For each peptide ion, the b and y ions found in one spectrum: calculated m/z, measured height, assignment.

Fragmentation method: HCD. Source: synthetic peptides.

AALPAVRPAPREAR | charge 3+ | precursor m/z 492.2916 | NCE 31
143.081	100	b2
175.119	37	y1
246.156	106	y2
256.166	50	b3
314.680	6	y5++
340.216	3	b7++
375.199	11	y3
398.725	38	y7++
476.775	10	y8++
526.310	10	y9++
550.838	18	b11++
561.828	47	y10++
610.355	999	y11++
615.359	100	b12++
628.353	9	y5
650.878	13	b13++
666.897	121	y12++
679.425	7	b7
702.415	62	y13++
796.442	15	y7

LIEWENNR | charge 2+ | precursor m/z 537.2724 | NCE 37
175.119	155	y1
227.175	250	b2
289.162	61	y2
356.218	25	b3
403.205	254	y3
532.247	253	y4
718.327	564	y5
847.369	999	y6
960.453	129	y7

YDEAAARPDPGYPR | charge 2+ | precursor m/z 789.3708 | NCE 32
175.119	20	y1
272.172	21	y2
279.098	23	b2
585.804	49	y11++
589.309	999	y5
650.326	144	y12++
777.353	36	b7
801.389	33	y7
989.432	769	b9
1143.506	20	b11
1306.570	30	b12

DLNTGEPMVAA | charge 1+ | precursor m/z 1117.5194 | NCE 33
161.092	60	y2
260.160	230	y3
343.161	148	b3
391.201	63	y4
444.209	193	b4
488.254	999	y5
501.230	93	b5
630.273	208	b6
858.366	57	b8
957.435	58	b9

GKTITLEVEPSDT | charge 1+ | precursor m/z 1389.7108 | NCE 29
186.124	34	b2
400.255	74	b4
419.177	223	y4
501.303	69	b5
548.220	40	y5
614.387	188	b6
743.430	255	b7
842.498	469	b8
971.541	999	b9
1068.594	33	b10
1155.626	42	b11
1270.652	128	b12